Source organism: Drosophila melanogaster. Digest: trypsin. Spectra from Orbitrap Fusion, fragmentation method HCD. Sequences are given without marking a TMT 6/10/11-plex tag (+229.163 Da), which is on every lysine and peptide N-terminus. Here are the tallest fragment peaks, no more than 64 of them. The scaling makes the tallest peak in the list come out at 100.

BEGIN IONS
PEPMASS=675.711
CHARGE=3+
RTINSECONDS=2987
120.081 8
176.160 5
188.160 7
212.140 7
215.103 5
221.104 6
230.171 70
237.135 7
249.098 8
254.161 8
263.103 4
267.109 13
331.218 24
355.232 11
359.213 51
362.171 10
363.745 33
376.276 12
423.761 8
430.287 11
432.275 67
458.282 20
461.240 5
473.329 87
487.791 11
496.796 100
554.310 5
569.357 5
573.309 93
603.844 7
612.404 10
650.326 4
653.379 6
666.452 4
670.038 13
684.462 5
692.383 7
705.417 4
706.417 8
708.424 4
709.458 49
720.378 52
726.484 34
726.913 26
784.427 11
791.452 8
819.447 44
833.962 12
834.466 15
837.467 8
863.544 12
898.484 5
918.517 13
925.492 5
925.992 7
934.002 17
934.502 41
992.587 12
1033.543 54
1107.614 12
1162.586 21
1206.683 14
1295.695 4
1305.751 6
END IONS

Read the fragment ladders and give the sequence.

With m/z 675.711 and charge 3+, the precursor has a neutral mass of 2024.111 Da.

y series, read from the C-terminus, starting from water plus a proton (19.018):
y1 376.276: +357.258 = K(+229.16)
y2 473.329: +97.053 = P
y4 726.484: +253.155 = maybe P + R; order not shown
y5 863.544: +137.060 = H
y6 992.587: +129.043 = E
y7 1107.614: +115.027 = D
y8 1206.683: +99.069 = V
y9 1305.751: +99.068 = V
Difference between MH+ and the last y ion: 719.37 = residues left unassigned

b ladder (N-terminus first), start = proton (1.007):
b1 359.213: +358.206 = E with the terminal +229.16
b2 458.282: +99.069 = V
b3 573.309: +115.027 = D
b4 720.378: +147.069 = F
b5 819.447: +99.069 = V
b6 918.517: +99.070 = V
b7 1033.543: +115.026 = D
b8 1162.586: +129.043 = E

That gives EVDFVVDEH<253.155>PK; these steps do not settle the rest.

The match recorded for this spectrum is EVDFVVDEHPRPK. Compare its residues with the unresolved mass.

PR accounts for the 253.155 gap (calc. 253.154).
Calculated mass 2024.110 Da; observed 2024.111 Da.

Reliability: secure, 99%
Interpreted peaks: 376.276: y1 | 473.329: y2 | 726.484: y4 | 363.745: y4(2+) | 863.544: y5 | 432.275: y5(2+) | 992.587: y6 | 496.796: y6(2+) | 1107.614: y7 | 554.310: y7(2+) | 1206.683: y8 | 603.844: y8(2+) | 1305.751: y9 | 653.379: y9(2+) | 726.913: y10(2+) | 784.427: y11(2+) | 833.962: y12(2+) | 359.213: b1 | 458.282: b2 | 573.309: b3 | 720.378: b4 | 819.447: b5 | 918.517: b6 | 1033.543: b7 | 1162.586: b8 | 650.326: b9(2+) | 612.404: y3-NH3 | 709.458: y4-NH3 | 355.232: y4-NH3(2+) | 423.761: y5-NH3(2+) | 487.791: y6-H2O(2+) | 331.218: a1 | 430.287: a2 | 692.383: a4 | 791.452: a5 | 670.038: prec-NH3(3+) | 215.103: internal VD | 249.098: internal EH-H2O | 254.161: internal PR | 263.103: internal DF | 267.109: internal EH | 362.171: internal VDF | 461.240: internal VDFV | 120.081: imm. F | 230.171: tag ion | 834.466: y12(2+) iso1